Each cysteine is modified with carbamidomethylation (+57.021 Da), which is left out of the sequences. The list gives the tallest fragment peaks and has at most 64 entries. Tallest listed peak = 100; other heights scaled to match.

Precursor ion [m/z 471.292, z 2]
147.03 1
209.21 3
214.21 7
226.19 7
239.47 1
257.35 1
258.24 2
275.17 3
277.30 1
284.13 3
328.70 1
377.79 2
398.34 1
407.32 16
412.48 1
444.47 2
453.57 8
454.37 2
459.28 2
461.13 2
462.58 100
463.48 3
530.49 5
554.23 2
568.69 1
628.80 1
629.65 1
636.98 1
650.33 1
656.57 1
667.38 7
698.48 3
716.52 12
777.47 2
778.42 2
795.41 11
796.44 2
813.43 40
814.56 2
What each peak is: 275.17 (y(2)); 716.52 (y(7)); 813.43 (y(8)); 407.32 (y(8) 2+); 226.19 (b(2)); 554.23 (b(6)); 667.38 (b(7)); 795.41 (b(8)); 258.24 (y(2)-NH3); 698.48 (y(7)-H2O); 209.21 (b(2)-NH3); 777.47 (b(8)-H2O); 462.58 (p-H2O 2+); 814.56 (y(8) iso1)
Proposed peptides:
1) KPSVAAIQK (99%)
Chemical formula: C42H76N12O12
Explained intensity: 79%
Bonds covered: 5 of 8
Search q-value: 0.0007
Measured neutral mass: 940.569 Da

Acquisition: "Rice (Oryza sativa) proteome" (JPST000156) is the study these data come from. This sample is of Oryza sativa origin. Sample details: material: undifferentiated cultured cells; extract: tryptic digest. The digest was prepared with trypsin. Spectra from LTQ Orbitrap. MS2 resolution: low (0.5 m/z tolerance).